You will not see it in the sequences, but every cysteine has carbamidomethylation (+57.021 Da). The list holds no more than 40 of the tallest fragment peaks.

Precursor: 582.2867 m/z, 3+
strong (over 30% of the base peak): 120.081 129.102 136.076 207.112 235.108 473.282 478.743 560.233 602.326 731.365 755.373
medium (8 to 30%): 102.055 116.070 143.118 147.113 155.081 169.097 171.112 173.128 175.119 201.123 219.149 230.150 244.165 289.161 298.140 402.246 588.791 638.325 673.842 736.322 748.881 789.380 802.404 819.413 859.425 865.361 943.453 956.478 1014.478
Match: TKPAEFDPGAEEALNR
Conf.: confident
Calculated mass: 1743.8428 Da | Matched intensity: 45% | Bond coverage: 10 of 15 | From protein: U3 small nucleolar ribonucleoprotein protein MPP10 (MARPO_0077s0037, A0A2R6WLH2) | Residues: 22-37 | Organism: Marchantia polymorpha
Assigned peaks:
mz,ion
102.06,imm(E)
120.08,imm(F)
175.12,y1
230.15,b2
289.16,y2
298.14,int PAE
402.25,y3
473.28,y4
478.74,y9^2
560.23,int PAEFD
602.33,y5
731.37,y6
789.38,b7
802.40,y7
859.43,y8
943.45,b9
956.48,y9

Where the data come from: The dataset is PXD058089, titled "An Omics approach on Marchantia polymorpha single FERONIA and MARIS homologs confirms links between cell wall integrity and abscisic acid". This one is from Marchantia polymorpha. Sample conditions: run type: fraction series; material: thallus with rhizoids; pooled conditions: Tak-1, Tak-2, Mpfer-1, Mpmri-1; extract: strong cation exchange fractionation; fraction: SCX fraction 7. The proteins had been digested by trypsin. Fragment spectra were generated by HCD and measured on Q Exactive Plus.